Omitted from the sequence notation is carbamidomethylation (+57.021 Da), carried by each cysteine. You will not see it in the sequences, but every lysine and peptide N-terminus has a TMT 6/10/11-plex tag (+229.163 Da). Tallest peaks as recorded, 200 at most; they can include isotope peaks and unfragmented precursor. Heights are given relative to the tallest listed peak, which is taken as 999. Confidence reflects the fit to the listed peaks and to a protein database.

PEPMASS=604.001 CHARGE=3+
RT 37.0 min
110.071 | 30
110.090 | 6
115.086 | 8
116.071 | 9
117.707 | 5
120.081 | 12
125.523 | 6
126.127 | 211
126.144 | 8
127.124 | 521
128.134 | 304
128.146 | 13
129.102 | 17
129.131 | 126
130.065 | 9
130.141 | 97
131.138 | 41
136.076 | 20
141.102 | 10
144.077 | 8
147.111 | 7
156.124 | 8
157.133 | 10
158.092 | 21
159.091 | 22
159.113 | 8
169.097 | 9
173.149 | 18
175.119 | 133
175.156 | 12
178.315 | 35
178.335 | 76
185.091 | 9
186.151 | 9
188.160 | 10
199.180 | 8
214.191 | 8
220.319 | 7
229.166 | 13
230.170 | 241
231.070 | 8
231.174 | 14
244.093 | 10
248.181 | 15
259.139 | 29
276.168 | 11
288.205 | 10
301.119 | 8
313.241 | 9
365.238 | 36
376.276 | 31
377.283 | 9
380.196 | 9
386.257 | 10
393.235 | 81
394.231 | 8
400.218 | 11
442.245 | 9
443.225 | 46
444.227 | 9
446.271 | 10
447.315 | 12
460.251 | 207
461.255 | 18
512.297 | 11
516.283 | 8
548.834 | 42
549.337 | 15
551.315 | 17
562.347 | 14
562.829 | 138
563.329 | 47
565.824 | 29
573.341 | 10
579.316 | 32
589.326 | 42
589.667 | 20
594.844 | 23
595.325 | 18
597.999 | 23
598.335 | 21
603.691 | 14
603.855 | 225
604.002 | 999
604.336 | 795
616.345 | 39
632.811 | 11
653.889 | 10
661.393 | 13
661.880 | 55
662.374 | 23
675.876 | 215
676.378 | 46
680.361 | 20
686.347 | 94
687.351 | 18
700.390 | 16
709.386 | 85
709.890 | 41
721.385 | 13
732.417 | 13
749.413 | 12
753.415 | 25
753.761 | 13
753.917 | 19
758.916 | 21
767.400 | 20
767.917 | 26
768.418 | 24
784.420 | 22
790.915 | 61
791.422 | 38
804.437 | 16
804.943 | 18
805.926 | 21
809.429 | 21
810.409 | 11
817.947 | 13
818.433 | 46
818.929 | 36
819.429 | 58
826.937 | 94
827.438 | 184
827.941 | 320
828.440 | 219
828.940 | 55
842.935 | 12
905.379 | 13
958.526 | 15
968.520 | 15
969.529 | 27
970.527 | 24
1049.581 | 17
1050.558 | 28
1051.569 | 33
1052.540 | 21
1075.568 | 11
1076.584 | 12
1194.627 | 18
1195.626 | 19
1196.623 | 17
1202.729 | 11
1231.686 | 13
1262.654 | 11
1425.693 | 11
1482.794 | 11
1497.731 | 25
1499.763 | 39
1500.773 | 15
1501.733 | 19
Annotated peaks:
126.127: reporter ion
127.124: reporter ion
128.134: reporter ion
129.131: reporter ion
130.141: reporter ion
131.138: reporter ion
136.076: immonium Y
158.092: y1-NH3
159.091: immonium W
175.119: y1
185.091: internal PS
230.170: whole tag
231.174: whole tag 13C
259.139: y2-NH3
276.168: y2
365.238: a1
393.235: b1
442.245: y4-H2O
443.225: y4-NH3
444.227: y4-NH3 13C
460.251: y4
461.255: y4 13C
551.315: a2
562.829: b5^2
563.329: b5^2 13C
565.824: y8^2
579.316: b2
597.999: prec-H2O^3
598.335: prec-H2O^3 13C
604.002: prec^3
604.336: prec^3 13C
616.345: y9^2
675.876: b7^2
676.378: b7^2 13C
680.361: b3
686.347: y6
687.351: y6 13C
709.386: y10^2
709.890: y10^2 13C
758.916: b9-H2O^2
767.400: b4
767.917: b9^2
768.418: b9^2 13C
809.429: b10-H2O^2
1231.686: y9
Proposed peptide: YWTSKPEPSTR
Probability: 0.99
Mods: only the fixed ones
Intensity explained: 64%
Order not shown by the fragments: P6-E7, P8-S9

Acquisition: Sample species: Homo sapiens. Sample details: material: cultured cells. Proteolysis was carried out with trypsin. Peptides were fragmented with HCD and the spectra were recorded on Orbitrap Fusion Lumos.